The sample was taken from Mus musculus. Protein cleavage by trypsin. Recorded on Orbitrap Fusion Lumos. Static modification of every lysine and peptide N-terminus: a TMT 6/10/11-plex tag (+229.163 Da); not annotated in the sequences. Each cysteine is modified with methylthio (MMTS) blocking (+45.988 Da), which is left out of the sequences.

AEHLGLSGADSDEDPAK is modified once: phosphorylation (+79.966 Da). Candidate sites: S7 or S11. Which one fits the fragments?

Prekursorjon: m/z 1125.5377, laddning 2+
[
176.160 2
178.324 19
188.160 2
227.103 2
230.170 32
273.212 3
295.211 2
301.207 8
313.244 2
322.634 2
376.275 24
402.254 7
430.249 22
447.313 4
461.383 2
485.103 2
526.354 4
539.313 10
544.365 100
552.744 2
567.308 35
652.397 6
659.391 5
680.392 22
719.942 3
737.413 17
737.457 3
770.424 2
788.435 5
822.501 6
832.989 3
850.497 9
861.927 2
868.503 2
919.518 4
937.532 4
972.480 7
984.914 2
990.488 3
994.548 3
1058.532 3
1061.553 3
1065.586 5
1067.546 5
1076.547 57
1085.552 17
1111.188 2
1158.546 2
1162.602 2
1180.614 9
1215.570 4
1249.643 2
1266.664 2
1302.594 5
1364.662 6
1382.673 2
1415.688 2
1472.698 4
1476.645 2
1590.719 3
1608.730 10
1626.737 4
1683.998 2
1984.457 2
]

The observation of b7 at 937.532, b9 at 1065.586 and b10 at 1180.614 is consistent with S11 and inconsistent with S7. AEHLGLSGADS[Phospho]DEDPAK, with S11 as the site.

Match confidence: 99%
Ion assignments: y3 (544.365), prec-H3PO4²⁺ (1076.547), b3 (567.308), whole tag (230.170), y1 (376.275), b2 (430.249), b4 (680.392), b5 (737.413), a3 (539.313), b14-H3PO4 (1608.730), b10 (1180.614), b6 (850.497), b1 (301.207), y7-H3PO4 (972.480), a2 (402.254), a6 (822.501), a4 (652.397), b12-H3PO4 (1364.662), y11-H3PO4 (1302.594), y5 (788.435), b9 (1065.586), y4 (659.391), y2 (447.313), y13-H3PO4 (1472.698), b7-H2O (919.518), y3-H2O (526.354), b7 (937.532), y10-H3PO4 (1215.570), b8 (994.548), a1 (273.212), b10-H2O (1162.602), y9-H3PO4 (1158.546), b11-H3PO4 (1249.643), y5-H2O (770.424), y12-H3PO4 (1415.688), y15-H3PO4²⁺ (861.927)